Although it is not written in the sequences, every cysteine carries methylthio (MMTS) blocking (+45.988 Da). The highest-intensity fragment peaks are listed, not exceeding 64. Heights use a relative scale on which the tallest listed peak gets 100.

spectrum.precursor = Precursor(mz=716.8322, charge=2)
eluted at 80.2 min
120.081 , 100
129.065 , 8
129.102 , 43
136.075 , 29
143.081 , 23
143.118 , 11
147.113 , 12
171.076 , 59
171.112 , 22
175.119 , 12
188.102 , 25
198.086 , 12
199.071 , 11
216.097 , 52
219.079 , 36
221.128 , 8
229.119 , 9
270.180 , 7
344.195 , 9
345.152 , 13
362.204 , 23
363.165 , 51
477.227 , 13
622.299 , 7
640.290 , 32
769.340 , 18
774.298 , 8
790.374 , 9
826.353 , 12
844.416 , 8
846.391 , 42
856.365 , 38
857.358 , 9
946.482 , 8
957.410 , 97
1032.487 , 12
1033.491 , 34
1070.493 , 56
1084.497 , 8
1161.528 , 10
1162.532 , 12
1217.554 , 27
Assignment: NTFLTSQ(deam)YDQSK [firm, 99%]
Modified residues: deamidation on Q7
Elemental formula: C62H93N15O24
Precursor error: -1.4 ppm
Bond coverage: 9 of 11
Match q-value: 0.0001
Organism: Saccharomyces cerevisiae
Observed mass: 1431.650 Da
Fragment annotation:
120.081 , 100 [imm(F)]
129.065 , 8 [unknown]
129.102 , 43 [y1-H2O]
136.075 , 29 [imm(Y)]
143.081 , 23 [unknown]
143.118 , 11 [unknown]
147.113 , 12 [y1]
171.076 , 59 [unknown]
171.112 , 22 [unknown]
175.119 , 12 [unknown]
188.102 , 25 [a2]
198.086 , 12 [b2-H2O]
199.071 , 11 [b2-NH3]
216.097 , 52 [b2]
219.079 , 36 [unknown]
221.128 , 8 [unknown]
229.119 , 9 [unknown]
270.180 , 7 [unknown]
344.195 , 9 [y3-H2O]
345.152 , 13 [b3-H2O]
362.204 , 23 [y3]
363.165 , 51 [b3]
477.227 , 13 [y4]
622.299 , 7 [unknown]
640.290 , 32 [y5]
769.340 , 18 [y6]
774.298 , 8 [unknown]
790.374 , 9 [unknown]
826.353 , 12 [unknown]
844.416 , 8 [unknown]
846.391 , 42 [unknown]
856.365 , 38 [y7]
857.358 , 9 [unknown]
946.482 , 8 [unknown]
957.410 , 97 [y8]
1032.487 , 12 [unknown]
1033.491 , 34 [unknown]
1070.493 , 56 [y9]
1084.497 , 8 [unknown]
1161.528 , 10 [unknown]
1162.532 , 12 [unknown]
1217.554 , 27 [y10]

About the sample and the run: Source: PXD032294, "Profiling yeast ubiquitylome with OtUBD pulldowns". The origin of the sample is Saccharomyces cerevisiae. Sample conditions: material: whole cell lysate, affinity pulldown eluate; medium: YPD; time: mid-exponential phase. Proteolysis was carried out with trypsin. Spectra were acquired on Q Exactive.